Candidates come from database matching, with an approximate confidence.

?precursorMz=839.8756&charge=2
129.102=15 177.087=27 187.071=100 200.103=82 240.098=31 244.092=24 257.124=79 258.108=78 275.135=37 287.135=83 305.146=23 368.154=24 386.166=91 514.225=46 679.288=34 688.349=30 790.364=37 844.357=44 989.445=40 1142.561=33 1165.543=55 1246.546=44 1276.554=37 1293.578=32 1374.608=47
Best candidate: ADAQQNNFNKDQQSA 0.99
Modified residues: none; Molecular formula: C67H103N23O28; Monoisotopic mass: 1677.7343 Da; Precursor mass error: +1.4 ppm; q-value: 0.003; Neutral mass: 1677.737 Da; Termini: one end was not made by the enzyme
Fragment ions:
129.102=15 [unknown] 177.087=27 [y2] 187.071=100 [b2] 200.103=82 [int(AQ)] 240.098=31 [b3-H2O] 244.092=24 [int(DQ)] 257.124=79 [int(QQ)] 258.108=78 [b3] 275.135=37 [unknown] 287.135=83 [y3-H2O] 305.146=23 [y3] 368.154=24 [b4-H2O] 386.166=91 [b4] 514.225=46 [b5] 679.288=34 [b12-NH3 2+] 688.349=30 [unknown] 790.364=37 [y7] 844.357=44 [unknown] 989.445=40 [unknown] 1142.561=33 [unknown] 1165.543=55 [unknown] 1246.546=44 [b11] 1276.554=37 [y11-NH3] 1293.578=32 [y11] 1374.608=47 [b12]

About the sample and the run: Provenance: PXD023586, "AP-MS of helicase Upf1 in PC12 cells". Conditions of this sample: organism: Rattus norvegicus; strain: PC12; material: cells; treatment: none (naive); extract: immunoprecipitate, on-bead tryptic digest; mixed pair: Upf1 IP (heavy 18O) and IgG control IP (light 16O). Proteolysis was carried out with trypsin. Precursors were fragmented using HCD; instrument: Q Exactive.